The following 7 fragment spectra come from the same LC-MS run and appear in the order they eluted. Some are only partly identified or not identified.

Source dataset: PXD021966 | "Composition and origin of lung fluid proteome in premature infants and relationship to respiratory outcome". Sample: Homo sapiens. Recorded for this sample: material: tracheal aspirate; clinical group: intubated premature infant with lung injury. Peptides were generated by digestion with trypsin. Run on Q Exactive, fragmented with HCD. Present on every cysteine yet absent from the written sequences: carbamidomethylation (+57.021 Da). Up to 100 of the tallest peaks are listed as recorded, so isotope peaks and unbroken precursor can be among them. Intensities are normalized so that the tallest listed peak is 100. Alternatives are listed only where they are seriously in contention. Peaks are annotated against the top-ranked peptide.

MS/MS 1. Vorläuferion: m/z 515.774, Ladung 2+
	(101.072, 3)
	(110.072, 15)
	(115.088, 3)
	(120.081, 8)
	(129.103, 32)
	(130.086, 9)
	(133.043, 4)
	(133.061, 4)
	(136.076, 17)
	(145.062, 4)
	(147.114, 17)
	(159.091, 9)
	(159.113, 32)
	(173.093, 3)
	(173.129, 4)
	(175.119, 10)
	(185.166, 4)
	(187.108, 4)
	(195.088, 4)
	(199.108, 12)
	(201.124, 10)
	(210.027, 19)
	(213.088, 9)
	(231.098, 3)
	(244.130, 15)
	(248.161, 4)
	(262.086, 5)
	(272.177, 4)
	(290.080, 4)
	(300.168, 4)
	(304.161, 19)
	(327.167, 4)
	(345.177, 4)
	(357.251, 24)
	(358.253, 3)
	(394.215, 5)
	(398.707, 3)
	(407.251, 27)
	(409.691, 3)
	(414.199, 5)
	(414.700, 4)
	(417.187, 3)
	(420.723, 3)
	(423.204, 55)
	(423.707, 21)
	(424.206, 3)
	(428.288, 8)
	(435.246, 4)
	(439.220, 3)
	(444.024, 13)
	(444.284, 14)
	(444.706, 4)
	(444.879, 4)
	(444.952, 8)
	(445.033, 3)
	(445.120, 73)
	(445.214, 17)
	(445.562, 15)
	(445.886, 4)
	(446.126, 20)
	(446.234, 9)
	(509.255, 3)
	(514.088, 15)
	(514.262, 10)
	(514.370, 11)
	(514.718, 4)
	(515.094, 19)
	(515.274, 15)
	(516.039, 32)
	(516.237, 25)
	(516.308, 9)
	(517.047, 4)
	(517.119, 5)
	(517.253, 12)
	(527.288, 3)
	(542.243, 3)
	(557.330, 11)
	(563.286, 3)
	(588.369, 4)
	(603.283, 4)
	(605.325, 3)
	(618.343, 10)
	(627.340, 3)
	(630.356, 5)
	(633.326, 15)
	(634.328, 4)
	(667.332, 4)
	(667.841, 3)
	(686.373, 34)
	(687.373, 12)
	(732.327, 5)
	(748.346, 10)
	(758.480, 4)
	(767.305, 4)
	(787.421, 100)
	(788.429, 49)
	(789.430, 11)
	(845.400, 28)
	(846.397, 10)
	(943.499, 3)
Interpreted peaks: 147.114 (y1+ +K), 357.251 (y3+ +PL), 428.288 (y4+ +A), 557.330 (y5+ +E), 686.373 (y6+ +E), 787.421 (y7+ +T), 394.215 (y7++), 145.062 (b2+ +SG), 244.130 (b3+ +V), 345.177 (b4+ +T), 129.103 (y1-H2O+), 130.086 (y1-NH3+), 327.167 (b4-H2O+), 358.253 (y3+ 13C), 687.373 (y6+ 13C), 788.429 (y7+ 13C), 789.430 (y7+ 13C2)
Putative peptide: SGVTEEAPLK (0.99)

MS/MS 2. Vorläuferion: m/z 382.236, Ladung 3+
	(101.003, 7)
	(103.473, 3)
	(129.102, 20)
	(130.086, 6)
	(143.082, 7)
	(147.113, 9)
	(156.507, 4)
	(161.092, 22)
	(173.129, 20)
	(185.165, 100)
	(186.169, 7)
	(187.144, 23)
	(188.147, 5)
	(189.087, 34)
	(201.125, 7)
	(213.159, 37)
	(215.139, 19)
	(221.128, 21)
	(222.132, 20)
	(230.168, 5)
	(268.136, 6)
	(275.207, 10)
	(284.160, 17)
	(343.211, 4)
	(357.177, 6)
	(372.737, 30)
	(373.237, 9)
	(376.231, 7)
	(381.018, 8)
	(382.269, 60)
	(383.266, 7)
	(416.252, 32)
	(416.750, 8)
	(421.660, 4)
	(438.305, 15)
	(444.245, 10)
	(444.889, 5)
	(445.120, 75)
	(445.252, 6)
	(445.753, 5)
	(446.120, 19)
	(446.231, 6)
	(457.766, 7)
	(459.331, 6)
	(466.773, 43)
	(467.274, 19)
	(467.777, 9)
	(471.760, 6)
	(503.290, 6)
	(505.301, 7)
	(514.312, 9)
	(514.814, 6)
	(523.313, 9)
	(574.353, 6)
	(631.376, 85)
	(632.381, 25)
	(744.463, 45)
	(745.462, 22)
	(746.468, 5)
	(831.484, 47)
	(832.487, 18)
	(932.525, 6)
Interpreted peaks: 147.113 (y1+ +K), 744.463 (y7+), 372.737 (y7++), 831.484 (y8+ +S), 416.252 (y8++), 932.525 (y9+ +T), 466.773 (y9++), 523.313 (y10++ +I), 213.159 (b2+ +VI), 129.102 (y1-H2O+), 130.086 (y1-NH3+), 457.766 (y9-H2O++), 514.312 (y10-H2O++), 185.165 (a2+), 376.231 (parent-H2O+++), 161.092 (int(TS-CO)), 187.144 (int(IT-CO)), 189.087 (int(TS)), 215.139 (int(IT)), 357.177 (int(AGEV)), 186.169 (a2+ 13C), 188.147 (int(IT-CO) 13C), 373.237 (y7++ 13C), 416.750 (y8++ 13C), 467.274 (y9++ 13C), 467.777 (y9++ 13C2), 514.814 (y10-H2O++ 13C), 745.462 (y7+ 13C), 746.468 (y7+ 13C2), 832.487 (y8+ 13C)
Putative peptide: VITSKAGEVIK (0.98)

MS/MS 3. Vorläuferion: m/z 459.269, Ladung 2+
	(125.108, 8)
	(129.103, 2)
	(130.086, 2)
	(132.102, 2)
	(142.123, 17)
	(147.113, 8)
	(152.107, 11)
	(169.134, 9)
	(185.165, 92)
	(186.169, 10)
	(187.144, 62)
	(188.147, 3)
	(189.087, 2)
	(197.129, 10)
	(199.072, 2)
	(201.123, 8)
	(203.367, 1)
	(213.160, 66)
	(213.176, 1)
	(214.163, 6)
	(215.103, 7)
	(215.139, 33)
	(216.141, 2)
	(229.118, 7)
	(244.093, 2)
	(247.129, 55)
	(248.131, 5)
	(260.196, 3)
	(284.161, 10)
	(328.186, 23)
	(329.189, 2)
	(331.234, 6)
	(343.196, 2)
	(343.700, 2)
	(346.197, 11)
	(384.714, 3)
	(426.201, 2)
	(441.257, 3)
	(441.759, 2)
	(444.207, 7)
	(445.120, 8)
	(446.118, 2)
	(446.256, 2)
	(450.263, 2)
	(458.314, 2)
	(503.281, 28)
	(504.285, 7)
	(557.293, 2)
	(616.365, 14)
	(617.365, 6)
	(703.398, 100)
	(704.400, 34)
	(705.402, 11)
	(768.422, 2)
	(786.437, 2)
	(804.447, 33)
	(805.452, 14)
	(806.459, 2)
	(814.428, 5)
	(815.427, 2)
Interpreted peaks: 147.113 (y1+ +K), 260.196 (y2+ +I), 331.234 (y3+ +A), 446.256 (y4+ +D), 503.281 (y5+ +G), 616.365 (y6+ +L), 703.398 (y7+ +S), 804.447 (y8+ +T), 215.139 (b2+ +LT), 129.103 (y1-H2O+), 130.086 (y1-NH3+), 343.196 (y7-H2O++), 786.437 (y8-H2O+), 197.129 (b2-H2O+), 284.161 (b3-H2O+), 187.144 (a2+), 450.263 (parent-H2O++), 189.087 (int(TS)), 201.123 (int(SL)), 244.093 (int(GDA)), 188.147 (a2+ 13C), 216.141 (b2+ 13C), 504.285 (y5+ 13C), 617.365 (y6+ 13C), 704.400 (y7+ 13C), 705.402 (y7+ 13C2), 805.452 (y8+ 13C), 806.459 (y8+ 13C2)
Putative peptide: LTSLGDAIK (0.99)

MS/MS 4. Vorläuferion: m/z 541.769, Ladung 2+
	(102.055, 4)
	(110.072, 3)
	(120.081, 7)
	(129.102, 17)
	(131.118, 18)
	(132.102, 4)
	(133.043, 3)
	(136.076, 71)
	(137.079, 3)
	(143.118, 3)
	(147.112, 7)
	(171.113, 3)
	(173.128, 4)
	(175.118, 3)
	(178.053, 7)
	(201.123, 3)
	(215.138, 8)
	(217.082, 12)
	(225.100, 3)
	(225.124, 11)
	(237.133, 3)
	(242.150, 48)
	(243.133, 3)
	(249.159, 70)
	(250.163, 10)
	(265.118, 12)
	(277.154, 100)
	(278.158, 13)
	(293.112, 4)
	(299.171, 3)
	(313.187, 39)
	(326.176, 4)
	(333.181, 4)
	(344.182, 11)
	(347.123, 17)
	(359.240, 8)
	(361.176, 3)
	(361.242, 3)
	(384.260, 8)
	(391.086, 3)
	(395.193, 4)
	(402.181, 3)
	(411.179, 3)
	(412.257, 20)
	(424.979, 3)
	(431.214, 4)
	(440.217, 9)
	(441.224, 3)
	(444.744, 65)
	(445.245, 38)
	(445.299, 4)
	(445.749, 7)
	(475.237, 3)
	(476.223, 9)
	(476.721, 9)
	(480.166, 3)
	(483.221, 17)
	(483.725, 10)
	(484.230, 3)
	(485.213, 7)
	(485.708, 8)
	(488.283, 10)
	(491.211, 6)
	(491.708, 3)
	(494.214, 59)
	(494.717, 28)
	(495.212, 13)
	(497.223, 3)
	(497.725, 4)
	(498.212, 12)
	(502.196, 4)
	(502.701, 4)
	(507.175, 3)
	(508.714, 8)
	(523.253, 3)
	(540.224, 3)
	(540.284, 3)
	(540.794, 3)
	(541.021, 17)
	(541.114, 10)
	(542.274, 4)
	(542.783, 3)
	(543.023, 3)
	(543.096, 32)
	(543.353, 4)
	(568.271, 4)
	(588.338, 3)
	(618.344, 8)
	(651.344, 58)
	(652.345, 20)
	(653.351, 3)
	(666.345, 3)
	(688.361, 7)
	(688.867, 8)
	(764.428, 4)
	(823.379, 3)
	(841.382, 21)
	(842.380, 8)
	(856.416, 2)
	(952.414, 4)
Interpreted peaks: 132.102 (y1+ +L), 344.182 (y3+ +PD), 431.214 (y4+ +S), 568.271 (y5+ +H), 841.382 (y7+ +CI), 242.150 (b2+ +LQ), 402.181 (b3+ +C), 476.223 (b8++), 326.176 (y3-H2O+), 823.379 (y7-H2O+), 952.414 (y8-NH3+), 225.124 (b2-NH3+), 361.176 (b6-H2O++), 110.072 (immonium H), 133.043 (immonium C(cam)), 476.721 (b8++ 13C), 842.380 (y7+ 13C)
Putative peptide: LQCIHSPDL (0.80)

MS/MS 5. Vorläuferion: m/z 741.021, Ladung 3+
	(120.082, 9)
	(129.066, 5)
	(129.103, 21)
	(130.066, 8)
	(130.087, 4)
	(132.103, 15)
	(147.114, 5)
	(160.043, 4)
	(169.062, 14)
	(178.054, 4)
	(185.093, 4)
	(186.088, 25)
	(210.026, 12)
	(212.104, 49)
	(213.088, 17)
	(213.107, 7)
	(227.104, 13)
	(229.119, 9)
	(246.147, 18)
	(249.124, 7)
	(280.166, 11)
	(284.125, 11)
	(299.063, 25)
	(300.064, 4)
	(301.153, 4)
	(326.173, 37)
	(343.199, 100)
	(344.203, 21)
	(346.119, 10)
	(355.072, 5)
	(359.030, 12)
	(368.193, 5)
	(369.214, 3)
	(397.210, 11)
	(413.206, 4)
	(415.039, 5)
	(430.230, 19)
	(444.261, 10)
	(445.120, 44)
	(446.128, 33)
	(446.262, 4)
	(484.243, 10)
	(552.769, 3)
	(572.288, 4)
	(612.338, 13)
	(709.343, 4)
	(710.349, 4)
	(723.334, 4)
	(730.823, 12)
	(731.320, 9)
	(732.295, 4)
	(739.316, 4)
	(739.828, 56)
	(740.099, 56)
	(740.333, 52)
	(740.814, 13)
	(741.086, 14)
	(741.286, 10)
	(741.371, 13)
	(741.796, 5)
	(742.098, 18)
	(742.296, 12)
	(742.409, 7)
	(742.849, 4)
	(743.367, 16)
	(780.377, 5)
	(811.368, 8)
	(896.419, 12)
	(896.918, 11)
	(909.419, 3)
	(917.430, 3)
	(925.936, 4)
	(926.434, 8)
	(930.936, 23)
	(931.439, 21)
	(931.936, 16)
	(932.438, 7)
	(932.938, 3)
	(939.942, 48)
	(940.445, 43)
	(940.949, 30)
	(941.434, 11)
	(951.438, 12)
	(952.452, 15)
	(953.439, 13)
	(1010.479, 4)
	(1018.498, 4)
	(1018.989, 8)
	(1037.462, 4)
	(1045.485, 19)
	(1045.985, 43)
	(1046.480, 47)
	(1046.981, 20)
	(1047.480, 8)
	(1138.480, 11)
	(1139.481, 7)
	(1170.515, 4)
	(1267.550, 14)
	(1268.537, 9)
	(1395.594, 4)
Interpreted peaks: 132.103 (y1+ +L), 246.147 (y2+ +N), 343.199 (y3+ +P), 430.230 (y4+ +S), 1018.498 (y18++), 186.088 (b2+ +GQ), 346.119 (b3+ +C), 572.288 (b5+ +II), 709.343 (b6+ +H), 780.377 (b7+ +A), 909.419 (b8+ +E), 1138.480 (b10+ +ND), 1267.550 (b11+ +E), 811.368 (b14++ +KPE), 896.419 (b16++ +GL), 939.942 (b17++ +S), 1045.485 (b19++ +PN), 229.119 (y2-NH3+), 326.173 (y3-NH3+), 413.206 (y4-NH3+), 169.062 (b2-NH3+), 930.936 (b17-H2O++), 185.093 (int(SP)), 212.104 (int(PN)), 227.104 (int(PE)), 284.125 (int(PEG)), 397.210 (int(PEGL)), 484.243 (int(EKPE)), 213.107 (int(PN) 13C), 344.203 (y3+ 13C), 896.918 (b16++ 13C), 931.439 (b17-H2O++ 13C), 931.936 (b17-H2O++ 13C2), 932.438 (b17-H2O++ 13C3), 940.445 (b17++ 13C), 940.949 (b17++ 13C2), 1045.985 (b19++ 13C), 1046.480 (b19++ 13C2), 1046.981 (b19++ 13C3), 1139.481 (b10+ 13C)
Putative peptide: GQCIIHAENDEKPEGLSPNL (0.99)

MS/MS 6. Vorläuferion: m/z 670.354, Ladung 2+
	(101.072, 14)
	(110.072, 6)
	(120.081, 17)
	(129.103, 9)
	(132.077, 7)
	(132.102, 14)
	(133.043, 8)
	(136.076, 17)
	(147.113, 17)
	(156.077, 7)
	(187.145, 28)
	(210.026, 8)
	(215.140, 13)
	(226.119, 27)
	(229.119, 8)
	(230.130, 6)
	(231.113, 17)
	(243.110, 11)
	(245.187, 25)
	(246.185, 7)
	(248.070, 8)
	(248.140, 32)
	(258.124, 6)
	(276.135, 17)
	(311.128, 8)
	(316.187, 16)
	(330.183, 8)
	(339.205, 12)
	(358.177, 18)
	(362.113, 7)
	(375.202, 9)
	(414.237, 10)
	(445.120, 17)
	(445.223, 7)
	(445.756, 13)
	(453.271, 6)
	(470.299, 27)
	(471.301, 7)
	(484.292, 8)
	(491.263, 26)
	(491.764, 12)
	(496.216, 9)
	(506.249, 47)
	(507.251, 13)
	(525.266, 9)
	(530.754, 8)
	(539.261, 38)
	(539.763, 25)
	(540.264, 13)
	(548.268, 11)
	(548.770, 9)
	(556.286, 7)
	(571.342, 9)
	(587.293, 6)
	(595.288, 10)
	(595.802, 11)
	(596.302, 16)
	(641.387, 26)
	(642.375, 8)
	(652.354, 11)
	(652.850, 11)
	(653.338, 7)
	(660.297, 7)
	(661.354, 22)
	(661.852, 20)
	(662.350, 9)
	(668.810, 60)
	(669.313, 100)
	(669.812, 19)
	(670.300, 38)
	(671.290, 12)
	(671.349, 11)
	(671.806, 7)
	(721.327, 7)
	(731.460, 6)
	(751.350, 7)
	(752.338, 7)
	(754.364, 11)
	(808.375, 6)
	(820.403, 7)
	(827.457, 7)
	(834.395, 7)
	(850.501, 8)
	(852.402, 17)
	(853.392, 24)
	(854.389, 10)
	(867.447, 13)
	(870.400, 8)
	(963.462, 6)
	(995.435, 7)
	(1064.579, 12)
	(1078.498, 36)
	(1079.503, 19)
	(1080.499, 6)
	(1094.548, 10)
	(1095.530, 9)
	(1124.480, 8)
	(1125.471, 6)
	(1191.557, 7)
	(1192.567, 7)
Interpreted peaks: 132.102 (y1+ +L), 245.187 (y2+ +L), 470.299 (y4+ +PQ), 571.342 (y5+ +T), 1064.579 (y9+), 276.135 (b2+ +QF), 375.202 (b3+ +V), 870.400 (b7+), 1095.530 (b9+ +PQ), 548.268 (b9++), 453.271 (y4-NH3+), 258.124 (b2-H2O+), 358.177 (b3-NH3+), 751.350 (b6-H2O+), 752.338 (b6-NH3+), 852.402 (b7-H2O+), 853.392 (b7-NH3+), 1078.498 (b9-NH3+), 539.261 (b9-H2O++), 595.802 (b10-H2O++), 596.302 (b10-NH3++), 101.072 (a1+), 248.140 (a2+), 661.354 (parent-H2O++), 339.205 (int(PQL)), 496.216 (int(EQHT)), 110.072 (immonium H), 120.081 (immonium F), 471.301 (y4+ 13C), 539.763 (b9-H2O++ 13C), 540.264 (b9-H2O++ 13C2), 548.770 (b9++ 13C), 661.852 (parent-H2O++ 13C), 662.350 (parent-H2O++ 13C2), 854.389 (b7-NH3+ 13C), 1079.503 (b9-NH3+ 13C), 1080.499 (b9-NH3+ 13C2)
Putative peptide: QFVEQHTPQLL (0.99)

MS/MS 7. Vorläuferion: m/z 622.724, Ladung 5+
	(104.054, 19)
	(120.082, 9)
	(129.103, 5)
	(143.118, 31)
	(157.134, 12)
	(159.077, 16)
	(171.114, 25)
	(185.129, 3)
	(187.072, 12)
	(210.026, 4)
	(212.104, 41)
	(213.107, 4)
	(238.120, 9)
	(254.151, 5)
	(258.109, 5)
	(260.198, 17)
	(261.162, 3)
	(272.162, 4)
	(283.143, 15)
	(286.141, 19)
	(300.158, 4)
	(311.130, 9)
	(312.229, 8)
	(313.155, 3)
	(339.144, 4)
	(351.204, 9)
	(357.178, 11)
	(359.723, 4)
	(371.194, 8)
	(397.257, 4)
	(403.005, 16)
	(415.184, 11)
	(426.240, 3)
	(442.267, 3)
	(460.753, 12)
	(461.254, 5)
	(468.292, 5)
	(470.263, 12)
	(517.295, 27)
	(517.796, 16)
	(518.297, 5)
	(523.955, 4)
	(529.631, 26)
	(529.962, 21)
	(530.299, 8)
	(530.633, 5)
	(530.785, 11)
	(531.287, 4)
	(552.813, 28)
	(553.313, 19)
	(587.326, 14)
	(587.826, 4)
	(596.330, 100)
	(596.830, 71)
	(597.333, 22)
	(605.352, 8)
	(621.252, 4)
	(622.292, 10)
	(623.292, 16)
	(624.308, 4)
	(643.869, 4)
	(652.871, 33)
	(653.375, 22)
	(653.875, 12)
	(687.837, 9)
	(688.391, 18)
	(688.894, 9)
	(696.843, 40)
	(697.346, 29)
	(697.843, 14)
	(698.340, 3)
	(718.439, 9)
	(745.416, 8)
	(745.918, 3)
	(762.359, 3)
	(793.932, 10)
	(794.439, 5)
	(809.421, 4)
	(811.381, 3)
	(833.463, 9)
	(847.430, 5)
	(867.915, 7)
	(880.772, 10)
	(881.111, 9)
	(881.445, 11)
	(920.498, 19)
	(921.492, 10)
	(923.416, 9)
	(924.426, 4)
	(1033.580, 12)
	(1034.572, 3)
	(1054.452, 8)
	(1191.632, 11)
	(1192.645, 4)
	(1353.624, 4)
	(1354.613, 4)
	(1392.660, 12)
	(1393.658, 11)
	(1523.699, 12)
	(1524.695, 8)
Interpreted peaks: 260.198 (y2+ +KL), 397.257 (y3+ +H), 468.292 (y4+ +A), 605.352 (y5+ +H), 718.439 (y6+ +L), 359.723 (y6++), 833.463 (y7+ +D), 920.498 (y8+ +S), 460.753 (y8++), 1033.580 (y9+ +L), 517.295 (y9++), 552.813 (y10++ +A), 596.330 (y11++ +S), 652.871 (y12++ +L), 688.391 (y13++ +A), 745.416 (y14++ +N), 793.932 (y15++ +P), 529.631 (y15+++), 880.772 (y25+++), 171.114 (b2+ +VA), 286.141 (b3+ +D), 357.178 (b4+ +A), 470.263 (b5+ +L), 696.843 (b14++), 762.359 (b15++ +M), 867.915 (b17++ +PN), 351.204 (y6-NH3++), 587.326 (y11-H2O++), 643.869 (y12-H2O++), 687.837 (b14-H2O++), 143.118 (a2+), 442.267 (a5+), 157.134 (int(AL-CO)), 159.077 (int(SA)), 185.129 (int(AL)), 187.072 (int(AD)), 212.104 (int(PN)), 254.151 (int(ALS-H2O)), 258.109 (int(ADA)), 272.162 (int(ALS)), 283.143 (int(PNA)), 300.158 (int(DAL)), 371.194 (int(ADAL)), 104.054 (immonium M), 213.107 (int(PN) 13C), 461.254 (y8++ 13C), 517.796 (y9++ 13C), 518.297 (y9++ 13C2), 529.962 (y15+++ 13C), 530.299 (y15+++ 13C2), 530.633 (y15+++ 13C3), 553.313 (y10++ 13C), 587.826 (y11-H2O++ 13C), 596.830 (y11++ 13C), 597.333 (y11++ 13C2), 653.375 (y12++ 13C), 653.875 (y12++ 13C2), 688.894 (y13++ 13C), 697.346 (b14++ 13C), 697.843 (b14++ 13C2), 698.340 (b14++ 13C3), 745.918 (y14++ 13C), 794.439 (y15++ 13C), 881.111 (y25+++ 13C), 881.445 (y25+++ 13C2)
Putative peptide: VADALTNAVAHVDDMPNALSALSDLHAHKL (0.99)